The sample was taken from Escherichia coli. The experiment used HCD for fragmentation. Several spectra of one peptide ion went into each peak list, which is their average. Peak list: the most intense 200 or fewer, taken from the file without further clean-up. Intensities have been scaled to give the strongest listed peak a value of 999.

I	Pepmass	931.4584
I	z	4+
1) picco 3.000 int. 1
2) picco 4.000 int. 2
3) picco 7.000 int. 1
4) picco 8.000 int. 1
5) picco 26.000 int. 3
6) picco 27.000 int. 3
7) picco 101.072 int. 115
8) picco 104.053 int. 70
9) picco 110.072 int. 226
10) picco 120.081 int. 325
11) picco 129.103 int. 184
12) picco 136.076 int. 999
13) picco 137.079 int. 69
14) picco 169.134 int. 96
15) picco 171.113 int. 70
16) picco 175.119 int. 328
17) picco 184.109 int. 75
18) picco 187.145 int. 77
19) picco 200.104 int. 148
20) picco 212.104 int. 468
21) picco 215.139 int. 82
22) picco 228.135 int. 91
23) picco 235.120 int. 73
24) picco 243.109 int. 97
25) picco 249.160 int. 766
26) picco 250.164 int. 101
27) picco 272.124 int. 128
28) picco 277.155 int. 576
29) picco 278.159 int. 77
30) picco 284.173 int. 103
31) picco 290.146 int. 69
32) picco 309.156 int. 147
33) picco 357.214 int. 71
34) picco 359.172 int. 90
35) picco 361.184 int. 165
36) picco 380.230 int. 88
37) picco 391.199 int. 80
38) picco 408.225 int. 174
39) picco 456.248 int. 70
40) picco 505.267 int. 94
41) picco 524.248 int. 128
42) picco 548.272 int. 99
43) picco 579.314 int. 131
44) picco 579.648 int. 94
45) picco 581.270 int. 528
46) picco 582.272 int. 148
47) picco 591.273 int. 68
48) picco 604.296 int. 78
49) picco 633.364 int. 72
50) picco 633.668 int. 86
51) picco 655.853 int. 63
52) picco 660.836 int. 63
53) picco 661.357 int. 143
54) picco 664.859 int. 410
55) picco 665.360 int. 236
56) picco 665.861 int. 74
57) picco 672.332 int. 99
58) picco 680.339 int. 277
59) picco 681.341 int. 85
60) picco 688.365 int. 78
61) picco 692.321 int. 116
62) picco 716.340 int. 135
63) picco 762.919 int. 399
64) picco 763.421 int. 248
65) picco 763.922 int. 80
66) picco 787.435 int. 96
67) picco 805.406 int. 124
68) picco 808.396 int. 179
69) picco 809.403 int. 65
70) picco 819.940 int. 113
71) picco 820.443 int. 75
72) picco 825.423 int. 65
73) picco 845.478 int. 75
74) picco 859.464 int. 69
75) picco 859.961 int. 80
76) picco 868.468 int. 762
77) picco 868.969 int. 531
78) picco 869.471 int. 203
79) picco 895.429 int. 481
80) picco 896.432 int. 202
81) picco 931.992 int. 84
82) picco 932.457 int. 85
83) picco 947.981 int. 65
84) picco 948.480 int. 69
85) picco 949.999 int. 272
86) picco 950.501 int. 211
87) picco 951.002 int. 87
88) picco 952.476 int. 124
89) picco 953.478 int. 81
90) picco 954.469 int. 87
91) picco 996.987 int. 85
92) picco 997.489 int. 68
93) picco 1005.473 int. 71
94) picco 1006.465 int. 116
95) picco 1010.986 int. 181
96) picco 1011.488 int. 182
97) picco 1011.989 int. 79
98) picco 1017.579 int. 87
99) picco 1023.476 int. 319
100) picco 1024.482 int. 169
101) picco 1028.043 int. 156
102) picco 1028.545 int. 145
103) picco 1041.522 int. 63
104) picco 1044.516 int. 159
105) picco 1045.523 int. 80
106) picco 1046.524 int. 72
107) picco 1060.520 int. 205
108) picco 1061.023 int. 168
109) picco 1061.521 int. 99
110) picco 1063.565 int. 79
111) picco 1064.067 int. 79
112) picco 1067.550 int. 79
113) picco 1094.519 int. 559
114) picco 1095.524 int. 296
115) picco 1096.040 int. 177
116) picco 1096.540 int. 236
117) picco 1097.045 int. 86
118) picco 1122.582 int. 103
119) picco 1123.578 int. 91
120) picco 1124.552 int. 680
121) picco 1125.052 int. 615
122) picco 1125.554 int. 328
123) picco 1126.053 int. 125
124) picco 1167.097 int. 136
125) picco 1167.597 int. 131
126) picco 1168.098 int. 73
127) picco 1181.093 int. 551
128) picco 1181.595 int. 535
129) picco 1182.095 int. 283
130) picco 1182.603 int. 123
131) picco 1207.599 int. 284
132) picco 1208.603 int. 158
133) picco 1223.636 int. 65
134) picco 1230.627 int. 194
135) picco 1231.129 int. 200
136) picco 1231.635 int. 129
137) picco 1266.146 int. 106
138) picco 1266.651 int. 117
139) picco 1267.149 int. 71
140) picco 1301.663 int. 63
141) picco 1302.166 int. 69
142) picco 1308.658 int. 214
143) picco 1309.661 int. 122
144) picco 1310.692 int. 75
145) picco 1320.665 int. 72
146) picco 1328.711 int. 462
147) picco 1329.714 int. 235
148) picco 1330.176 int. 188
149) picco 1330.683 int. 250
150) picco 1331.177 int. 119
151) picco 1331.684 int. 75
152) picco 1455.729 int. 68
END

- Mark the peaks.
  imm Y (136.08) | a2 (249.16) | b2 (277.16) | y10 (1094.52) | y5 (581.27) | y8 (895.43) | y1 (175.12) | imm F (120.08) | y10 M+1 (1095.52) | y11 (1207.60) | y6 (680.34) | y10 M+2 (1096.54) | imm H (110.07) | y12 (1308.66) | y8 M+1 (896.43) | y7 (808.40) | y3 (361.18) | y11 M+1 (1208.60) | AQ internal (200.10) | y5 M+1 (582.27) | b6 (661.36) | y4 (524.25) | DGV internal (272.12) | y12 M+1 (1309.66) | y9-NH3 (1006.47) | imm Q (101.07) | a2 M+1 (250.16) | NQ internal (243.11) | b4 (505.27) | QV internal (228.14) | y6 M+1 (681.34) | TI internal (215.14) | VGYA internal (391.20) | b2 M+1 (278.16) | TI-CO internal (187.15) | b8 (845.48) | a6 (633.36) | y9-H2O (1005.47) | imm M (104.05) | b18 2+ M+1 (948.48) | y2 (290.15) | imm Y M+1 (137.08) | y13 (1455.73) | b18 2+ (947.98) | y7 M+1 (809.40)

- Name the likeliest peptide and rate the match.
  - YLLDGVIALVDAAHADEQMNQFTIAQSQVGYADR (prob. 99%)

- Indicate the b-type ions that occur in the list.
  b2, b4, b6, b8 and b18.

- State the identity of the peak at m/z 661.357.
  You are looking at b6 at m/z 661.357, which corresponds to the first 6 residues (YLLDGV), charge 1+.

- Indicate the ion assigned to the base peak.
  m/z 136.076 is assigned as imm Y, that is, the immonium ion of tyrosine.